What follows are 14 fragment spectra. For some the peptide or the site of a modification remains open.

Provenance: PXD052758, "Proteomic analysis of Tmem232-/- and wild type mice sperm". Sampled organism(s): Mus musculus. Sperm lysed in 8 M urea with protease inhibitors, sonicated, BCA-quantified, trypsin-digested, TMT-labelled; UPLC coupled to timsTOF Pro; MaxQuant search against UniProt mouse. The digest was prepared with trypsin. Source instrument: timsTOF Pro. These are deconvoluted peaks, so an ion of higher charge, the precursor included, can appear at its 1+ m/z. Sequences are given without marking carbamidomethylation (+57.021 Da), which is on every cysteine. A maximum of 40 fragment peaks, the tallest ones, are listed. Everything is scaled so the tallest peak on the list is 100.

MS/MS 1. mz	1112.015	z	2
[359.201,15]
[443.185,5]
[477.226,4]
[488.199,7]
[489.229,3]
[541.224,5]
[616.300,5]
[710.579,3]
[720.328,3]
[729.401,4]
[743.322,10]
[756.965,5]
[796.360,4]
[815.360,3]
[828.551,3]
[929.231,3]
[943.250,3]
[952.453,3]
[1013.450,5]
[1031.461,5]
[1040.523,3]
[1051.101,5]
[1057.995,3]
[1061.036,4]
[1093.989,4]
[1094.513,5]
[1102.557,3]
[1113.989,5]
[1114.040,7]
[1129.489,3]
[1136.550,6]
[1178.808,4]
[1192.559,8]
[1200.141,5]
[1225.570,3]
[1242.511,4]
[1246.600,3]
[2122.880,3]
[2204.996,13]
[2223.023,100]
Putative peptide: EAEASATTAQAGGADYLEQPSR
Confidence in the match: 60%
Precursor neutral mass: 2222.015 Da
Annotation:
[359.201,15] y3
[443.185,5] unassigned
[477.226,4] unassigned
[488.199,7] b5
[489.229,3] unassigned
[541.224,5] b6-H2O
[616.300,5] y5
[710.579,3] unassigned
[720.328,3] unassigned
[729.401,4] y6
[743.322,10] b8-H2O
[756.965,5] unassigned
[796.360,4] unassigned
[815.360,3] unassigned
[828.551,3] unassigned
[929.231,3] unassigned
[943.250,3] unassigned
[952.453,3] unassigned
[1013.450,5] b11-H2O
[1031.461,5] b11
[1040.523,3] unassigned
[1051.101,5] unassigned
[1057.995,3] unassigned
[1061.036,4] unassigned
[1093.989,4] unassigned
[1094.513,5] unassigned
[1102.557,3] unassigned
[1113.989,5] unassigned
[1114.040,7] unassigned
[1129.489,3] unassigned
[1136.550,6] unassigned
[1178.808,4] unassigned
[1192.559,8] y11
[1200.141,5] unassigned
[1225.570,3] unassigned
[1242.511,4] unassigned
[1246.600,3] unassigned
[2122.880,3] unassigned
[2204.996,13] unassigned
[2223.023,100] p

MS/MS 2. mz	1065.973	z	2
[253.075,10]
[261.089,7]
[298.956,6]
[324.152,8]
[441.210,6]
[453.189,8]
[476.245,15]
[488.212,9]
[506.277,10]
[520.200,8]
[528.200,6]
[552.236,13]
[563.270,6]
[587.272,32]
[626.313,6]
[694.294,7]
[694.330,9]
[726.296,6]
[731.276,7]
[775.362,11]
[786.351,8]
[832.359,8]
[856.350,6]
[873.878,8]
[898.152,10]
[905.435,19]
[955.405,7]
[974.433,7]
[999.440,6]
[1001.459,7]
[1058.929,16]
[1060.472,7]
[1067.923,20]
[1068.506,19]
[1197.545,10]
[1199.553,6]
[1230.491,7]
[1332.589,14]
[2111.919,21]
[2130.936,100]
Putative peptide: SVASNQSEMEYSSLQDMPK
Confidence in the match: 60%
Precursor neutral mass: 2129.931 Da
Annotation:
[253.075,10] unassigned
[261.089,7] unassigned
[298.956,6] unassigned
[324.152,8] unassigned
[441.210,6] b5-H2O
[453.189,8] unassigned
[476.245,15] unassigned
[488.212,9] unassigned
[506.277,10] unassigned
[520.200,8] unassigned
[528.200,6] unassigned
[552.236,13] unassigned
[563.270,6] unassigned
[587.272,32] b6
[626.313,6] unassigned
[694.294,7] unassigned
[694.330,9] unassigned
[726.296,6] unassigned
[731.276,7] unassigned
[775.362,11] unassigned
[786.351,8] unassigned
[832.359,8] unassigned
[856.350,6] unassigned
[873.878,8] unassigned
[898.152,10] unassigned
[905.435,19] y8
[955.405,7] unassigned
[974.433,7] unassigned
[999.440,6] unassigned
[1001.459,7] unassigned
[1058.929,16] unassigned
[1060.472,7] unassigned
[1067.923,20] unassigned
[1068.506,19] y9
[1197.545,10] y10
[1199.553,6] unassigned
[1230.491,7] unassigned
[1332.589,14] unassigned
[2111.919,21] unassigned
[2130.936,100] p

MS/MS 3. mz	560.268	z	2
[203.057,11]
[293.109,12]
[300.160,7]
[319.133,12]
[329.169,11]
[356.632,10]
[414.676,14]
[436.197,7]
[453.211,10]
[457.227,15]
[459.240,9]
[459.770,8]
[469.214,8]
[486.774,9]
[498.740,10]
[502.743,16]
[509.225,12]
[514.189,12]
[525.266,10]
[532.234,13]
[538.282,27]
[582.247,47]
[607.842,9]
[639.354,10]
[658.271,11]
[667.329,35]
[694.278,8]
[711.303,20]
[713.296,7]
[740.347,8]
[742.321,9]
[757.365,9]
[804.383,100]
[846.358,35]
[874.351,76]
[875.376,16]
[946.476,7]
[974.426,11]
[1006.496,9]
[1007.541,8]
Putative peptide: DSLHEEYVK
Confidence in the match: 99%
Molecular formula: C49H74N12O18; Bond coverage: 6 of 8; Precursor neutral mass: 1118.521 Da
Annotation:
[203.057,11] unassigned
[293.109,12] unassigned
[300.160,7] unassigned
[319.133,12] unassigned
[329.169,11] unassigned
[356.632,10] unassigned
[414.676,14] unassigned
[436.197,7] unassigned
[453.211,10] b4
[457.227,15] unassigned
[459.240,9] y7^2
[459.770,8] unassigned
[469.214,8] unassigned
[486.774,9] unassigned
[498.740,10] unassigned
[502.743,16] unassigned
[509.225,12] unassigned
[514.189,12] unassigned
[525.266,10] unassigned
[532.234,13] unassigned
[538.282,27] y4
[582.247,47] b5
[607.842,9] unassigned
[639.354,10] unassigned
[658.271,11] unassigned
[667.329,35] y5
[694.278,8] unassigned
[711.303,20] b6
[713.296,7] unassigned
[740.347,8] unassigned
[742.321,9] unassigned
[757.365,9] unassigned
[804.383,100] y6
[846.358,35] a7
[874.351,76] b7
[875.376,16] unassigned
[946.476,7] unassigned
[974.426,11] unassigned
[1006.496,9] unassigned
[1007.541,8] unassigned

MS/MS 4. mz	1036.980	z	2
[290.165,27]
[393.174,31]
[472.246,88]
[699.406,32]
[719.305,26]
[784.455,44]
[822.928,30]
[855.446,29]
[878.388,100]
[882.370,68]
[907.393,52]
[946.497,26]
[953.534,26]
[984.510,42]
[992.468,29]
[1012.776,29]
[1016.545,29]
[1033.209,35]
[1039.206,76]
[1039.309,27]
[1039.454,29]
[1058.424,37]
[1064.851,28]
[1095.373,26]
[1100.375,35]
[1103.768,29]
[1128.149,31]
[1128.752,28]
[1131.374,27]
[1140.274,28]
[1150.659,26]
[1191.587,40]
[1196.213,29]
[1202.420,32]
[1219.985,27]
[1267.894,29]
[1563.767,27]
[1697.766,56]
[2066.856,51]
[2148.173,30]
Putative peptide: FLDPDMYSLIDDSTGDLR
Confidence in the match: 60%
Precursor neutral mass: 2071.945 Da
Annotation:
[290.165,27] unassigned
[393.174,31] unassigned
[472.246,88] unassigned
[699.406,32] unassigned
[719.305,26] b6
[784.455,44] unassigned
[822.928,30] unassigned
[855.446,29] unassigned
[878.388,100] y8
[882.370,68] b7
[907.393,52] unassigned
[946.497,26] unassigned
[953.534,26] unassigned
[984.510,42] unassigned
[992.468,29] unassigned
[1012.776,29] unassigned
[1016.545,29] unassigned
[1033.209,35] unassigned
[1039.206,76] unassigned
[1039.309,27] unassigned
[1039.454,29] unassigned
[1058.424,37] unassigned
[1064.851,28] unassigned
[1095.373,26] unassigned
[1100.375,35] unassigned
[1103.768,29] unassigned
[1128.149,31] unassigned
[1128.752,28] unassigned
[1131.374,27] unassigned
[1140.274,28] unassigned
[1150.659,26] unassigned
[1191.587,40] y11
[1196.213,29] unassigned
[1202.420,32] unassigned
[1219.985,27] unassigned
[1267.894,29] unassigned
[1563.767,27] unassigned
[1697.766,56] y15
[2066.856,51] unassigned
[2148.173,30] unassigned

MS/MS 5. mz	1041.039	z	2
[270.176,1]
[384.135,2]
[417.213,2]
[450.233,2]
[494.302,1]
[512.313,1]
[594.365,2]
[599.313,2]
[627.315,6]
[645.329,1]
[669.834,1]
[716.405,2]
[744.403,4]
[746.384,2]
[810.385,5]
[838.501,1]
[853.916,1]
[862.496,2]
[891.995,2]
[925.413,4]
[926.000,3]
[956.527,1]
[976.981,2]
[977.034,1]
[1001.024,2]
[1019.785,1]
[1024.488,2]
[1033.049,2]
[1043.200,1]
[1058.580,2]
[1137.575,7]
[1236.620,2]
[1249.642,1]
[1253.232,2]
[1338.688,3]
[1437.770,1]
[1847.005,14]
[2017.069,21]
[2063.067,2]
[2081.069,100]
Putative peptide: M(+15.99)SPLSIVTVLVDKIDM(+15.99)CK
Confidence in the match: 90%
Molecular formula: C89H157N21O29S3; Bond coverage: 8 of 17; Precursor neutral mass: 2080.063 Da
Annotation:
[270.176,1] unassigned
[384.135,2] unassigned
[417.213,2] unassigned
[450.233,2] unassigned
[494.302,1] unassigned
[512.313,1] unassigned
[594.365,2] unassigned
[599.313,2] unassigned
[627.315,6] b6-H2O
[645.329,1] b6
[669.834,1] unassigned
[716.405,2] a7
[744.403,4] b7
[746.384,2] y6-CH4SO
[810.385,5] y6
[838.501,1] unassigned
[853.916,1] unassigned
[862.496,2] unassigned
[891.995,2] unassigned
[925.413,4] y7
[926.000,3] unassigned
[956.527,1] unassigned
[976.981,2] unassigned
[977.034,1] unassigned
[1001.024,2] unassigned
[1019.785,1] unassigned
[1024.488,2] y8
[1033.049,2] unassigned
[1043.200,1] unassigned
[1058.580,2] unassigned
[1137.575,7] y9
[1236.620,2] y10
[1249.642,1] unassigned
[1253.232,2] unassigned
[1338.688,3] unassigned
[1437.770,1] unassigned
[1847.005,14] y16
[2017.069,21] unassigned
[2063.067,2] unassigned
[2081.069,100] p

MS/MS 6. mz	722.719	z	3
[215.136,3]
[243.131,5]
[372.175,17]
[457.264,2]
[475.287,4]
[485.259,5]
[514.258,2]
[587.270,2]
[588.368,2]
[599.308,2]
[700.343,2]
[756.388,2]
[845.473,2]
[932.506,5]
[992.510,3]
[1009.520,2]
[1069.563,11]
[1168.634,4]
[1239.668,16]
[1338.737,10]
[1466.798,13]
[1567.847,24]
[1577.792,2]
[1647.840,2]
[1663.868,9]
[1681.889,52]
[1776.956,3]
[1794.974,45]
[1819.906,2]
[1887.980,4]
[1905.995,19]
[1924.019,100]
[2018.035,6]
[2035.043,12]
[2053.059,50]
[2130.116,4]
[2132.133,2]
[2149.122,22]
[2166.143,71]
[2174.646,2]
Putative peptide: IEELNTQVAVHSEQIQISK
Confidence in the match: 99%
Molecular formula: C93H156N26O33; Bond coverage: 15 of 18; Precursor neutral mass: 2165.135 Da
Annotation:
[215.136,3] a2
[243.131,5] b2
[372.175,17] b3
[457.264,2] a4
[475.287,4] y4
[485.259,5] b4
[514.258,2] unassigned
[587.270,2] unassigned
[588.368,2] y5
[599.308,2] b5
[700.343,2] b6
[756.388,2] unassigned
[845.473,2] y7
[932.506,5] y8
[992.510,3] unassigned
[1009.520,2] unassigned
[1069.563,11] y9
[1168.634,4] y10
[1239.668,16] y11
[1338.737,10] y12
[1466.798,13] y13
[1567.847,24] y14
[1577.792,2] unassigned
[1647.840,2] unassigned
[1663.868,9] y15-H2O
[1681.889,52] y15
[1776.956,3] y16-H2O
[1794.974,45] y16
[1819.906,2] b16
[1887.980,4] unassigned
[1905.995,19] y17-H2O
[1924.019,100] y17
[2018.035,6] unassigned
[2035.043,12] y18-H2O
[2053.059,50] y18
[2130.116,4] unassigned
[2132.133,2] unassigned
[2149.122,22] unassigned
[2166.143,71] p
[2174.646,2] unassigned

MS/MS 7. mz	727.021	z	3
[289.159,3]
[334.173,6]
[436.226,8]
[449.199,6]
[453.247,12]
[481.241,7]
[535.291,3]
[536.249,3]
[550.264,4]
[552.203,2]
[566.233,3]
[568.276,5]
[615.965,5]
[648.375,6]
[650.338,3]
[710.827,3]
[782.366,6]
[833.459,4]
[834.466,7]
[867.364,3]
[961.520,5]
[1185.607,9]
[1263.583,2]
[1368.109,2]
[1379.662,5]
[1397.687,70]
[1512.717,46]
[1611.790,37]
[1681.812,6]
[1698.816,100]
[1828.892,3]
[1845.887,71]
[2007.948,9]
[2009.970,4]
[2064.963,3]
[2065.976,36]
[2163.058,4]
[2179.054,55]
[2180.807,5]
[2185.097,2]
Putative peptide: LGYFSVDPDSHQGQIVFNR
Confidence in the match: 99%
Molecular formula: C98H143N27O30; Bond coverage: 13 of 18; Precursor neutral mass: 2178.041 Da
Annotation:
[289.159,3] y2
[334.173,6] b3
[436.226,8] y3
[449.199,6] int FSVD
[453.247,12] a4
[481.241,7] b4
[535.291,3] y4
[536.249,3] unassigned
[550.264,4] b5-H2O
[552.203,2] unassigned
[566.233,3] unassigned
[568.276,5] b5
[615.965,5] y16^3
[648.375,6] y5
[650.338,3] unassigned
[710.827,3] unassigned
[782.366,6] b7
[833.459,4] y7
[834.466,7] unassigned
[867.364,3] unassigned
[961.520,5] y8
[1185.607,9] y10
[1263.583,2] unassigned
[1368.109,2] unassigned
[1379.662,5] y12-H2O
[1397.687,70] y12
[1512.717,46] y13
[1611.790,37] y14
[1681.812,6] y15-NH3
[1698.816,100] y15
[1828.892,3] y16-NH3
[1845.887,71] y16
[2007.948,9] unassigned
[2009.970,4] unassigned
[2064.963,3] unassigned
[2065.976,36] y18
[2163.058,4] unassigned
[2179.054,55] p
[2180.807,5] unassigned
[2185.097,2] unassigned

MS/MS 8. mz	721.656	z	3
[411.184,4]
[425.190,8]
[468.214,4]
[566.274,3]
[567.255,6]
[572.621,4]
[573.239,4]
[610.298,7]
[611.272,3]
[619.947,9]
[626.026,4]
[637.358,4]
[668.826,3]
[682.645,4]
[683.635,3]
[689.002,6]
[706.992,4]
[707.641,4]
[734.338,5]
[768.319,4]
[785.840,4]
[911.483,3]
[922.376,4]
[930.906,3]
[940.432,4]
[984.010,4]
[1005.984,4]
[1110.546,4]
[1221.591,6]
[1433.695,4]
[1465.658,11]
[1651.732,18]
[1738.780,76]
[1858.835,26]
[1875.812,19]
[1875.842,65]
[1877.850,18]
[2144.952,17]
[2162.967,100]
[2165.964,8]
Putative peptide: TWHSWMDNIRDWCISR
Confidence in the match: 90%
Molecular formula: C95H135N29O26S2; Bond coverage: 5 of 15; Precursor neutral mass: 2161.946 Da
Annotation:
[411.184,4] unassigned
[425.190,8] b3
[468.214,4] unassigned
[566.274,3] unassigned
[567.255,6] unassigned
[572.621,4] unassigned
[573.239,4] unassigned
[610.298,7] y9^2
[611.272,3] unassigned
[619.947,9] unassigned
[626.026,4] unassigned
[637.358,4] unassigned
[668.826,3] unassigned
[682.645,4] unassigned
[683.635,3] unassigned
[689.002,6] unassigned
[706.992,4] unassigned
[707.641,4] unassigned
[734.338,5] unassigned
[768.319,4] unassigned
[785.840,4] unassigned
[911.483,3] unassigned
[922.376,4] unassigned
[930.906,3] unassigned
[940.432,4] unassigned
[984.010,4] unassigned
[1005.984,4] unassigned
[1110.546,4] unassigned
[1221.591,6] unassigned
[1433.695,4] unassigned
[1465.658,11] y11
[1651.732,18] y12
[1738.780,76] y13
[1858.835,26] unassigned
[1875.812,19] unassigned
[1875.842,65] y14
[1877.850,18] unassigned
[2144.952,17] unassigned
[2162.967,100] unassigned
[2165.964,8] unassigned

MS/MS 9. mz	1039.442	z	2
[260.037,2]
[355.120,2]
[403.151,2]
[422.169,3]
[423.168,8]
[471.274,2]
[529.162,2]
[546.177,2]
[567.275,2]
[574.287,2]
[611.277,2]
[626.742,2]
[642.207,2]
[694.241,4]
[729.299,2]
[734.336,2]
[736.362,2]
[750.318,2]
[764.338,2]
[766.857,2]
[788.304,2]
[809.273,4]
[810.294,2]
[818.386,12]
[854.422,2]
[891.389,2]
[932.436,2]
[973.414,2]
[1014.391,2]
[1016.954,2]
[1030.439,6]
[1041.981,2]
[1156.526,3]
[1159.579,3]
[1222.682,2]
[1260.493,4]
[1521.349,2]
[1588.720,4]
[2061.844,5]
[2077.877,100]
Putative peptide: DMQDGFDISHNPWICDK
Confidence in the match: 90%
Molecular formula: C89H128N24O30S2; Bond coverage: 7 of 16; Precursor neutral mass: 2076.869 Da
Annotation:
[260.037,2] unassigned
[355.120,2] unassigned
[403.151,2] unassigned
[422.169,3] y3
[423.168,8] unassigned
[471.274,2] unassigned
[529.162,2] b5-H2O
[546.177,2] unassigned
[567.275,2] unassigned
[574.287,2] unassigned
[611.277,2] unassigned
[626.742,2] unassigned
[642.207,2] unassigned
[694.241,4] b6
[729.299,2] unassigned
[734.336,2] unassigned
[736.362,2] unassigned
[750.318,2] unassigned
[764.338,2] unassigned
[766.857,2] unassigned
[788.304,2] unassigned
[809.273,4] b7
[810.294,2] unassigned
[818.386,12] y6
[854.422,2] unassigned
[891.389,2] unassigned
[932.436,2] y7
[973.414,2] y16-NH3^2
[1014.391,2] unassigned
[1016.954,2] unassigned
[1030.439,6] p-H2O^2
[1041.981,2] unassigned
[1156.526,3] y9
[1159.579,3] unassigned
[1222.682,2] unassigned
[1260.493,4] b11
[1521.349,2] unassigned
[1588.720,4] y13
[2061.844,5] unassigned
[2077.877,100] p

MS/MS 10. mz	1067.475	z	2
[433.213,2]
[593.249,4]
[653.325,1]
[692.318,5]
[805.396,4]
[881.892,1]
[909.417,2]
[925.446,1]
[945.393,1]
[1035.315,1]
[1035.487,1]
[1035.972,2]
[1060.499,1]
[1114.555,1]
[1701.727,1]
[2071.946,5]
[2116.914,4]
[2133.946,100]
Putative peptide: (-17.03)-QAHLCVLASNCDEPM(+15.99)YVK
Confidence in the match: 90%
Molecular formula: C90H140N24O30S3; Bond coverage: 5 of 17; Precursor neutral mass: 2132.935 Da
Annotation:
[433.213,2] b4
[593.249,4] b5
[653.325,1] y5
[692.318,5] b6
[805.396,4] b7
[881.892,1] unassigned
[909.417,2] unassigned
[925.446,1] unassigned
[945.393,1] unassigned
[1035.315,1] unassigned
[1035.487,1] unassigned
[1035.972,2] unassigned
[1060.499,1] b10-NH3
[1114.555,1] unassigned
[1701.727,1] y14
[2071.946,5] unassigned
[2116.914,4] unassigned
[2133.946,100] unassigned

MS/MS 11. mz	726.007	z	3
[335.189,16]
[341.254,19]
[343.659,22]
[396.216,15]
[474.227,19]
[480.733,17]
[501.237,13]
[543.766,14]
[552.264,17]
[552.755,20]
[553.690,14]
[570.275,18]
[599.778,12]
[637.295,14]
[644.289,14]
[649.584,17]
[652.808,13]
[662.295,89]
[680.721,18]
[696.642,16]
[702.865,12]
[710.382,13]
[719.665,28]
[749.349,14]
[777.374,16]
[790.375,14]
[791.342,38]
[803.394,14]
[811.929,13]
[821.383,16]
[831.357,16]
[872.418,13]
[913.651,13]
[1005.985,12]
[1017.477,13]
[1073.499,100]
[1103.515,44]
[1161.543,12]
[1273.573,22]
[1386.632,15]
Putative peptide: IKVQEDSSSENKSHSEEDK
Confidence in the match: 60%
Precursor neutral mass: 2174.999 Da
Annotation:
[335.189,16] unassigned
[341.254,19] b3
[343.659,22] unassigned
[396.216,15] unassigned
[474.227,19] unassigned
[480.733,17] unassigned
[501.237,13] unassigned
[543.766,14] unassigned
[552.264,17] b10^2
[552.755,20] unassigned
[553.690,14] unassigned
[570.275,18] unassigned
[599.778,12] unassigned
[637.295,14] unassigned
[644.289,14] unassigned
[649.584,17] unassigned
[652.808,13] unassigned
[662.295,89] unassigned
[680.721,18] unassigned
[696.642,16] unassigned
[702.865,12] unassigned
[710.382,13] unassigned
[719.665,28] unassigned
[749.349,14] unassigned
[777.374,16] unassigned
[790.375,14] unassigned
[791.342,38] unassigned
[803.394,14] unassigned
[811.929,13] unassigned
[821.383,16] unassigned
[831.357,16] y7
[872.418,13] unassigned
[913.651,13] unassigned
[1005.985,12] unassigned
[1017.477,13] unassigned
[1073.499,100] y9
[1103.515,44] b10
[1161.543,12] unassigned
[1273.573,22] unassigned
[1386.632,15] unassigned

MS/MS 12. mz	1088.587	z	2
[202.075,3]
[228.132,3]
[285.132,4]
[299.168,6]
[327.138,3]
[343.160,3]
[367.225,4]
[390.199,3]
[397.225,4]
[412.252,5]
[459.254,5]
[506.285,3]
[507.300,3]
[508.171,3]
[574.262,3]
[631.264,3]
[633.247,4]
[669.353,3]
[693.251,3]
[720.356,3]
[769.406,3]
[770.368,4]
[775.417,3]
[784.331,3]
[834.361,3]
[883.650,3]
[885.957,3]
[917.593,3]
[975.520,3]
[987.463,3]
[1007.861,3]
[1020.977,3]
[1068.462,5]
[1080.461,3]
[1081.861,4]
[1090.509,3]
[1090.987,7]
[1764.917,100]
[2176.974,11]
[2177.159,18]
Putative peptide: LNALPPPLTPYPSENIPSQK
Confidence in the match: 60%
Precursor neutral mass: 2175.159 Da
Annotation:
[202.075,3] unassigned
[228.132,3] b2
[285.132,4] unassigned
[299.168,6] b3
[327.138,3] unassigned
[343.160,3] unassigned
[367.225,4] unassigned
[390.199,3] unassigned
[397.225,4] unassigned
[412.252,5] b4
[459.254,5] y4
[506.285,3] unassigned
[507.300,3] unassigned
[508.171,3] unassigned
[574.262,3] unassigned
[631.264,3] unassigned
[633.247,4] unassigned
[669.353,3] y6-NH3
[693.251,3] unassigned
[720.356,3] unassigned
[769.406,3] unassigned
[770.368,4] unassigned
[775.417,3] unassigned
[784.331,3] unassigned
[834.361,3] unassigned
[883.650,3] unassigned
[885.957,3] unassigned
[917.593,3] unassigned
[975.520,3] unassigned
[987.463,3] unassigned
[1007.861,3] unassigned
[1020.977,3] unassigned
[1068.462,5] unassigned
[1080.461,3] unassigned
[1081.861,4] unassigned
[1090.509,3] unassigned
[1090.987,7] unassigned
[1764.917,100] y16
[2176.974,11] unassigned
[2177.159,18] unassigned

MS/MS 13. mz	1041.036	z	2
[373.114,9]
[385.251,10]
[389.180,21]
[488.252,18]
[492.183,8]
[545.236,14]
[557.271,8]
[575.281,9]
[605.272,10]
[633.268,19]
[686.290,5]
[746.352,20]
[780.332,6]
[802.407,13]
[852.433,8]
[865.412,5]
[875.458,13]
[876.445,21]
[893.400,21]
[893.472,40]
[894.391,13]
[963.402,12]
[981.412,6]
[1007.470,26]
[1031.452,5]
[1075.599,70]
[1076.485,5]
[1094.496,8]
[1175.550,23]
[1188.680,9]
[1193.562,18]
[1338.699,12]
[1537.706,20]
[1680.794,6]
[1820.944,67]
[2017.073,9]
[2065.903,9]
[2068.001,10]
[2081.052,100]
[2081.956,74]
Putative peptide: M(+15.99)IPCDFLIPVQTQHPIR
Confidence in the match: 90%
Molecular formula: C93H149N25O25S2; Bond coverage: 4 of 16; Precursor neutral mass: 2080.057 Da
Annotation:
[373.114,9] int PCD
[385.251,10] y3
[389.180,21] unassigned
[488.252,18] unassigned
[492.183,8] unassigned
[545.236,14] unassigned
[557.271,8] unassigned
[575.281,9] unassigned
[605.272,10] unassigned
[633.268,19] int PCDFL
[686.290,5] unassigned
[746.352,20] int PCDFLI
[780.332,6] unassigned
[802.407,13] unassigned
[852.433,8] unassigned
[865.412,5] unassigned
[875.458,13] unassigned
[876.445,21] unassigned
[893.400,21] b7
[893.472,40] unassigned
[894.391,13] unassigned
[963.402,12] unassigned
[981.412,6] unassigned
[1007.470,26] unassigned
[1031.452,5] unassigned
[1075.599,70] y9
[1076.485,5] unassigned
[1094.496,8] unassigned
[1175.550,23] unassigned
[1188.680,9] y10
[1193.562,18] unassigned
[1338.699,12] unassigned
[1537.706,20] unassigned
[1680.794,6] unassigned
[1820.944,67] y15
[2017.073,9] unassigned
[2065.903,9] unassigned
[2068.001,10] unassigned
[2081.052,100] p
[2081.956,74] unassigned

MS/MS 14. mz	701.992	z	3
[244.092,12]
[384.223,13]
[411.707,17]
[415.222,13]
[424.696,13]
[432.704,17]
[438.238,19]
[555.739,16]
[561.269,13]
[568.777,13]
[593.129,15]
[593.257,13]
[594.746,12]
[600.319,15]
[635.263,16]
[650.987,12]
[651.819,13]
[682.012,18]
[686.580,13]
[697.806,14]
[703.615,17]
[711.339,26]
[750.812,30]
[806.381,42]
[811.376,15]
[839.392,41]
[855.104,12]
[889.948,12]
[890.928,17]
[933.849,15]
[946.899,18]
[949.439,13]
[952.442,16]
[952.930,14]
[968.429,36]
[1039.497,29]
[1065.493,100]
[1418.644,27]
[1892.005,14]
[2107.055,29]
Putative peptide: SLPEHFQAEPYGLEDDTR
Confidence in the match: 90%
Molecular formula: C92H134N24O33; Bond coverage: 6 of 17; Precursor neutral mass: 2102.954 Da
Annotation:
[244.092,12] unassigned
[384.223,13] unassigned
[411.707,17] unassigned
[415.222,13] unassigned
[424.696,13] unassigned
[432.704,17] unassigned
[438.238,19] unassigned
[555.739,16] unassigned
[561.269,13] unassigned
[568.777,13] b10^2
[593.129,15] unassigned
[593.257,13] unassigned
[594.746,12] unassigned
[600.319,15] unassigned
[635.263,16] y5
[650.987,12] unassigned
[651.819,13] unassigned
[682.012,18] unassigned
[686.580,13] unassigned
[697.806,14] unassigned
[703.615,17] unassigned
[711.339,26] b6
[750.812,30] unassigned
[806.381,42] unassigned
[811.376,15] unassigned
[839.392,41] b7
[855.104,12] unassigned
[889.948,12] unassigned
[890.928,17] unassigned
[933.849,15] unassigned
[946.899,18] unassigned
[949.439,13] unassigned
[952.442,16] y16^2
[952.930,14] unassigned
[968.429,36] y8
[1039.497,29] b9
[1065.493,100] y9
[1418.644,27] unassigned
[1892.005,14] unassigned
[2107.055,29] unassigned